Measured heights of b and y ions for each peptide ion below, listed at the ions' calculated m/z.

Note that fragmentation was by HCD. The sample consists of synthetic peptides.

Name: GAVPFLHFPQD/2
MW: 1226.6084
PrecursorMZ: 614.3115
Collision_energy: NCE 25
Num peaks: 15
129.066 20 b2
228.134 150 b3
262.103 20 y2
359.156 100 y3
483.763 30 b9(2+)
500.748 999 y8(2+)
506.225 50 y4
547.793 20 b10(2+)
550.282 80 y9(2+)
643.283 20 y5
756.367 20 y6
869.467 30 b8
903.436 30 y7
966.520 10 b9
1000.489 539 y8

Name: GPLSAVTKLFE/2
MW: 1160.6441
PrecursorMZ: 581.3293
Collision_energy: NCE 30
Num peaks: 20
148.060 200 y1
155.081 999 b2
268.166 350 b3
295.129 300 y2
355.198 230 b4
377.727 30 b8(2+)
426.235 80 b5
507.803 30 b10(2+)
525.303 90 b6
536.308 160 y4
552.819 70 y10(2+)
626.351 30 b7
637.356 370 y5
736.424 370 y6
754.446 70 b8
807.461 320 y7
867.530 270 b9
894.493 669 y8
1007.577 190 y9
1014.598 80 b10

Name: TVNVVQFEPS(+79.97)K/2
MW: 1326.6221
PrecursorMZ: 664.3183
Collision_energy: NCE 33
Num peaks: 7
147.113 629 y1
201.123 839 b2
315.166 999 b3
411.164 420 y3
414.235 250 b4
914.402 310 y7
1127.513 210 y9

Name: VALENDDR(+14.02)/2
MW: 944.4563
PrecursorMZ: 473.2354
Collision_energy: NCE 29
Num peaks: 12
171.113 460 b2
189.135 140 y1
284.197 70 b3
304.162 160 y2
388.183 200 y6(2+)
413.239 10 b4
419.188 70 y3
423.701 30 y7(2+)
533.231 649 y4
662.274 879 y5
775.358 999 y6
846.395 529 y7

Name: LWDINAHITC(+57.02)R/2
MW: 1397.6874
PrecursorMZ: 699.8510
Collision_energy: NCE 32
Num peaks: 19
175.119 170 y1
300.171 270 b2
335.150 80 y2
343.674 60 y5(2+)
415.198 629 b3
436.197 390 y3
492.756 220 y8(2+)
549.281 270 y4
550.269 280 y9(2+)
642.325 30 b5
643.309 250 y10(2+)
686.340 599 y5
713.362 70 b6
757.377 360 y6
850.421 60 b7
871.420 869 y7
984.504 460 y8
1099.531 999 y9
1285.611 60 y10

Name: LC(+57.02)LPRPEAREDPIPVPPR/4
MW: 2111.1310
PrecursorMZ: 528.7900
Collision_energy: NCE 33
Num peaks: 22
175.119 250 y1
272.172 60 y2
274.122 380 b2
283.176 140 y5(2+)
369.224 699 y3
446.559 100 b11(3+)
468.293 70 y4
478.910 70 b12(3+)
516.605 30 b13(3+)
565.346 999 y5
575.985 390 y15(3+)
611.822 60 b10(2+)
613.679 799 y16(3+)
623.849 220 y11(2+)
667.023 929 y17(3+)
669.335 889 b11(2+)
717.862 689 b12(2+)
736.896 90 y13(2+)
737.413 40 b6
774.404 509 b13(2+)
775.482 909 y7
872.464 40 b15(2+)

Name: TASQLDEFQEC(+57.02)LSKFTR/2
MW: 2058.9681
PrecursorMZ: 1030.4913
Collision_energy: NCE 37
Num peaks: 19
173.092 999 b2
175.119 398 y1
260.124 172 b3
276.167 226 y2
388.183 226 b4
423.235 462 y3
501.267 118 b5
551.330 301 y4
616.294 75 b6
638.362 559 y5
751.446 215 y6
892.405 64 b8
911.477 655 y7
1040.519 730 y8
1168.578 559 y9
1315.646 580 y10
1444.689 398 y11
1559.716 559 y12
1672.800 247 y13

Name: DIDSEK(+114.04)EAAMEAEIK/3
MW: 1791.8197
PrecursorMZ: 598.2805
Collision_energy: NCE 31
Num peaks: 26
147.113 250 y1
229.118 599 b2
260.197 360 y2
344.145 150 b3
360.683 100 y6(2+)
389.239 110 y3
396.202 30 y7(2+)
431.177 40 b4
460.277 410 y4
496.242 30 y9(2+)
501.722 30 b8(2+)
589.319 739 y5
617.311 380 y10(2+)
667.282 40 b11(2+)
681.832 100 y11(2+)
720.360 999 y6
725.348 180 y12(2+)
782.862 529 y13(2+)
791.397 889 y7
802.358 60 b6
862.434 759 y8
931.400 110 b7
991.477 619 y9
1002.437 80 b8
1073.475 90 b9
1233.614 80 y10

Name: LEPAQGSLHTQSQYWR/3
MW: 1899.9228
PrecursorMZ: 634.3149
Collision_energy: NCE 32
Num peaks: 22
175.119 157 y1
243.134 483 b2
361.198 90 y2
484.733 22 y7(2+)
524.262 123 y3
553.262 191 y8(2+)
609.804 45 y9(2+)
625.312 67 b12(2+)
652.320 90 y4
653.320 79 y10(2+)
681.831 471 y11(2+)
739.352 326 y5
745.860 326 y12(2+)
781.379 752 y13(2+)
829.905 999 y14(2+)
867.411 247 y6
894.427 11 y15(2+)
968.458 505 y7
1105.517 292 y8
1218.601 67 y9
1305.633 45 y10
1362.655 123 y11

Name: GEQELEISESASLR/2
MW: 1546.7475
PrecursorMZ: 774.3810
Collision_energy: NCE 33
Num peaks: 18
175.119 160 y1
187.071 280 b2
288.203 40 y2
315.130 260 b3
375.235 110 y3
444.173 250 b4
446.272 70 y4
533.304 270 y5
557.257 110 b5
662.347 220 y6
686.299 100 b6
749.379 999 y7
799.383 30 b7
862.463 779 y8
991.505 849 y9
1104.589 440 y10
1233.632 230 y11
1361.691 20 y12

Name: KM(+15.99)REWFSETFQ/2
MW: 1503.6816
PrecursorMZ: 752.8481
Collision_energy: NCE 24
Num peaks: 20
147.076 769 y1
276.138 20 b2
294.145 370 y2
395.193 110 y3
432.239 30 b3
524.235 50 y4
555.755 110 b8(2+)
561.281 60 b4
606.279 410 b9(2+)
611.267 50 y5
679.814 999 b10(2+)
688.801 60 y10(2+)
747.361 90 b5
758.336 50 y6
894.429 130 b6
981.461 30 b7
1110.504 140 b8
1211.551 100 b9
1229.559 20 y9
1376.594 30 y10